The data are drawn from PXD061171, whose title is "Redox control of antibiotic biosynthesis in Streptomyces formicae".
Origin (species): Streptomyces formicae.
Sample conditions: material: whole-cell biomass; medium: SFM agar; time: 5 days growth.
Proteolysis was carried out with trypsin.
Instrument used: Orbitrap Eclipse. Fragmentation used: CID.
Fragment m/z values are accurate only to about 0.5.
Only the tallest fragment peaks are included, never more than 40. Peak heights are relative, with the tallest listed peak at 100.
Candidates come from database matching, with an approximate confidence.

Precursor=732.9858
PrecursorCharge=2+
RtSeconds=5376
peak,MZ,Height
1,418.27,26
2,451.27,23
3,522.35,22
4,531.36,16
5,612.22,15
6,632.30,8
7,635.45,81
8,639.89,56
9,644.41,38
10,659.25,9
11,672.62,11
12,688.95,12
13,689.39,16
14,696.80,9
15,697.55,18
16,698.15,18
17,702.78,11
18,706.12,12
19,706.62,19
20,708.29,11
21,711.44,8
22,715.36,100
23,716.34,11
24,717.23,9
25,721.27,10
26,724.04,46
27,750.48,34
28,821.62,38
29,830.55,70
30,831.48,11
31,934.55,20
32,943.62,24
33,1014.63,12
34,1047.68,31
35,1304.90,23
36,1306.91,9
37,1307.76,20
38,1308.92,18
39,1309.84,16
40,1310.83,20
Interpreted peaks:
ion	m/z
y1+	451.27
y2+	522.35
y3+	635.45
y4+	750.48
y5+	821.62
y6+	934.55
y7+	1047.68
b1+	418.27
b2+	531.36
b3+	644.41
b4+	715.36
b5+	830.55
b6+	943.62
b7+	1014.63
b4-H2O+	697.55
parent-H2O++	724.04
b4+ iso1	716.34
b5+ iso1	831.48
Proposed peptide: (+304.21)-LLLAN(+0.98)LAK(+304.21)
Estimated confidence: very strong, 99%
Other possibilities: nothing close
PTMs: a TMTpro tag on the N-terminus, deamidation on N5 and a TMTpro tag on K8
Molecular formula: C56[13C]14H123N11[15N]4O17
Monoisotopic mass: 1463.9572 Da
Mass error: -0.1 ppm
Backbone bonds with an ion: 7 of 7
From protein: Large ribosomal subunit protein bL17 (rplQ, A0A291QDQ5)
Residues: 19-26
Species: Streptomyces formicae
Residues whose order the peaks leave open: none